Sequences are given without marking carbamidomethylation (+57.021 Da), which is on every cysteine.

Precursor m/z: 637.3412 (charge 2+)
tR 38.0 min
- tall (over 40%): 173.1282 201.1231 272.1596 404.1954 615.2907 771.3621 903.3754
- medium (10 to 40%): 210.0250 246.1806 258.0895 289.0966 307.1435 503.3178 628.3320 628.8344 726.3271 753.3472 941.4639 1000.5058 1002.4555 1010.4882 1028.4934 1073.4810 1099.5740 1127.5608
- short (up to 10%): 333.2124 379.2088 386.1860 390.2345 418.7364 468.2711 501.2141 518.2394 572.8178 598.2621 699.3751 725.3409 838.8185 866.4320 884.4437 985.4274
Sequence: ERLEQDLGSVK
Match confidence: 98%
Modified residues: none | Elemental formula: C53H92N16O20 | Monoisotopic mass: 1272.6674 Da | Precursor mass error: +0.4 ppm | Intensity explained: 29% | Residues whose order the peaks leave open: R2-D6
Assigned peaks:
246.18: y2+
333.21: y3+
386.19: b6++
390.23: y4+
503.32: y5+
572.82: y10++
628.33: p-H2O++
753.35: b6-H2O+
771.36: b6+
866.43: b7-H2O+
884.44: b7+
941.46: b8+
1000.51: a9+
1010.49: b9-H2O+
1028.49: b9+
1099.57: a10+
1127.56: b10+
Looks chimeric with: SLAVCQPNPCK [z=2] - b2+ 201.12, b3+ 272.16, y2+ 307.14, y3+ 404.20, y4+ 518.24, y5+ 615.29, y7+ 903.38, y9+ 1073.48

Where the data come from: The biological source of the sample is Salmo salar. Sample conditions: material: blood plasma. Digest: trypsin. Data acquired on Q Exactive.